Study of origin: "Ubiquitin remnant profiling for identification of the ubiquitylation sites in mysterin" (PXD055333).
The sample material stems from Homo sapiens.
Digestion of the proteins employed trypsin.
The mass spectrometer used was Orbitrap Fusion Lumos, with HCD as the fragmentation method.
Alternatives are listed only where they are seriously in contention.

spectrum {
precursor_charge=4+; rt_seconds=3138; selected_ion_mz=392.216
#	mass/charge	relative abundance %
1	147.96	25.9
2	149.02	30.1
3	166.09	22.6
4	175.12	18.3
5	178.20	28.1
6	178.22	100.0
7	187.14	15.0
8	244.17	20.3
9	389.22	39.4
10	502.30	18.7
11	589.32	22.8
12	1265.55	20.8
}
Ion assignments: 175.12 y(1) +R; 389.22 y(3) +VD; 502.30 y(4) +I; 589.32 b(11)^2
Putative peptide: GHK(gg)GGILDTAIVDR
Assignment confidence: toss-up
Precursor neutral mass: 1564.835 Da